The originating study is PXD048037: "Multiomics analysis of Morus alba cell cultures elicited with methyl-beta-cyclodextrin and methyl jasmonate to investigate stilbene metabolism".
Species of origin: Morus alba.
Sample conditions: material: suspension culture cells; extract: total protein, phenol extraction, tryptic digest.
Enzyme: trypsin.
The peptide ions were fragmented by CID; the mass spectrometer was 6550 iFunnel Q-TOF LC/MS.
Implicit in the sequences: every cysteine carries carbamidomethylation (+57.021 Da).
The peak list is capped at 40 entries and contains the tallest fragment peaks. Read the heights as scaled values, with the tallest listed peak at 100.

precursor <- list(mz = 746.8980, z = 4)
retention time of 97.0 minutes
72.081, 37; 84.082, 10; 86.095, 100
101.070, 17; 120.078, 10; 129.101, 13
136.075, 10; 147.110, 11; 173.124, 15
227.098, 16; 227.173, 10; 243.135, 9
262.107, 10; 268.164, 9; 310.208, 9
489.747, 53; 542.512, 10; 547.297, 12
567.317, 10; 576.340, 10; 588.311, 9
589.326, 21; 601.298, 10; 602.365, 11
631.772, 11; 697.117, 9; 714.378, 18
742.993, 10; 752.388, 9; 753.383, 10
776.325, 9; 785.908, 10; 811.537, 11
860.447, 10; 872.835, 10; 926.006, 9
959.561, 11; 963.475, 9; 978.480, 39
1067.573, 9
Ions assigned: immonium V at 72.081; immonium K-NH3 at 84.082; immonium L/I at 86.095; immonium Q at 101.070; y1-H2O at 129.101; immonium Y at 136.075; int LL at 227.173; int PVA at 268.164; y9^2 at 489.747; y6 at 589.326; b6 at 601.298; b7 at 714.378; y7 at 752.388; y16^2 at 860.447; y9 at 978.480
Proposed peptide: DKSGNVLPVALK[Carbamyl]EGETVLLPEYGGTQVK
Conf.: 35%
Other possibilities: anything else 65%
Observed mass: 2983.563 Da